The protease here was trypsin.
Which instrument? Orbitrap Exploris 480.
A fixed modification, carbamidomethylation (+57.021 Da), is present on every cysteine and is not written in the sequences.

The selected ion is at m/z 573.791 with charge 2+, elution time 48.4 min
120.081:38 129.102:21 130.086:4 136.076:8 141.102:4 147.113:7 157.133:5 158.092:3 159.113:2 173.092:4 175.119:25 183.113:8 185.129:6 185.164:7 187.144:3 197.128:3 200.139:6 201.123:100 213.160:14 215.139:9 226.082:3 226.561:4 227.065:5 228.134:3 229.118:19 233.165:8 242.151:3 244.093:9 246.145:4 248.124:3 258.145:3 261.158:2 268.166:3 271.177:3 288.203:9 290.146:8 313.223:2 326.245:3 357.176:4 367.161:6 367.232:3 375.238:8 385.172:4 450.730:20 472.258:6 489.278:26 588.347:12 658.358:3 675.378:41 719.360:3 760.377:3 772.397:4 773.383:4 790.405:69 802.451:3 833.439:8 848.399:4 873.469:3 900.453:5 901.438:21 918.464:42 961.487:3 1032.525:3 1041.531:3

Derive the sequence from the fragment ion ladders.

Neutral mass 1145.567 Da (precursor m/z 573.791, 2+).

y series | from C-terminus | start H2O + H+ (19.018):
y1 175.119: +156.101 = R
y2 288.203: +113.084 = L/I
y3 375.238: +87.035 = S
y4 489.278: +114.040 = N
y5 588.347: +99.069 = V
y6 675.378: +87.031 = S
y7 790.405: +115.027 = D
y8 918.464: +128.059 = Q
The gap from the last y ion to the whole peptide (MH+) is 228.11, which corresponds to tentatively D + L/I, or E + V, or M + P, order unknown

b ladder (N-terminus first), start = proton (1.007):
b2 229.118: +228.111 = tentatively D + L/I, or E + V, or M + P, order unknown
b3 357.176: +128.058 = Q

Sequence with mass gaps: (228.111 Da)QDSVNSLR. Read L as L or I.

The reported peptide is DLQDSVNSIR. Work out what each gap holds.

- DL: calculated 228.111, observed 228.111
Calculated mass 1145.568 Da; observed 1145.567 Da.

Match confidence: 99%
Labelled peaks: a2 (201.12) | y7 (790.41) | y8 (918.46) | y6 (675.38) | y4 (489.28) | y1 (175.12) | y8-NH3 (901.44) | y8-H2O²⁺ (450.73) | b2 (229.12) | y5 (588.35) | internal QD (244.09) | y2 (288.20) | y3 (375.24) | y8-H2O (900.45) | y7-H2O (772.40) | b3 (357.18) | y7-NH3 (773.38) | y1-NH3 (158.09) | internal LQ (242.15) | y2-NH3 (271.18) | y6-NH3 (658.36)
Apparently also in the isolation window: IAIEDIETNK, 2+, precursor 573.31. Ions: y1 (147.11) | b2 (185.13) | y2 (261.16) | y6 (719.36) | y7 (848.40) | y8 (961.49) | y9 (1032.53)